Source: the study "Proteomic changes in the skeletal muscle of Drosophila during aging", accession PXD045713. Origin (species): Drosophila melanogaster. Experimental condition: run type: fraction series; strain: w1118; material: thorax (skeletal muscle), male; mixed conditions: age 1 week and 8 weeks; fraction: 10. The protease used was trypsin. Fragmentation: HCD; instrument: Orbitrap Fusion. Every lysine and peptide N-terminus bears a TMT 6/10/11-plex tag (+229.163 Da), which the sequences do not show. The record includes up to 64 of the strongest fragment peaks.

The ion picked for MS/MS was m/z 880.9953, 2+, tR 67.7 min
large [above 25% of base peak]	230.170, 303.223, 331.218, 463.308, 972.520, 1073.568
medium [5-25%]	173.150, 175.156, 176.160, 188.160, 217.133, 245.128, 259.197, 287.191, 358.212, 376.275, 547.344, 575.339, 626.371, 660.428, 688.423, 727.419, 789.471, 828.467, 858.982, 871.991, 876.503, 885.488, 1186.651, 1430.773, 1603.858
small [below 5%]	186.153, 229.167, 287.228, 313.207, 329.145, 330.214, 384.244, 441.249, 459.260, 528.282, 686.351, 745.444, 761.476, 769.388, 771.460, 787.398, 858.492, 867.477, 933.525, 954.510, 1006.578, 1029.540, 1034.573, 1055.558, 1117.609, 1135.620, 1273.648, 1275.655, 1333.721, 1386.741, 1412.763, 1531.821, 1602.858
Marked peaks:
217.133 PF-CO internal
230.170 whole tag
245.128 PF internal
303.223 a1
331.218 b1
358.212 PFL internal
376.275 y1
459.260 PFLT internal
463.308 y2
528.282 y8-H2O^2
547.344 a3
575.339 b3
626.371 y3
660.428 a4
688.423 b4
727.419 y4
761.476 a5
771.460 b5-H2O
789.471 b5
828.467 y5
858.492 b6-H2O
867.477 y6-H2O
871.991 parent-H2O^2
876.503 b6
885.488 y6
933.525 b7
954.510 y7-H2O
972.520 y7
1006.578 a8
1034.573 b8
1055.558 y8-H2O
1073.568 y8
1117.609 b9-H2O
1135.620 b9
1186.651 y9
1333.721 y10
1412.763 y11-H2O
1430.773 y11
Matches:
* TPFLTSGTTYSK 0.99
Theoretical neutral mass: 1759.9762 Da; Mass error: -0.1 ppm; Intensity explained: 83%; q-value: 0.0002; Protein match: acetyl-CoA C-acyltransferase (Mtpbeta, O77466)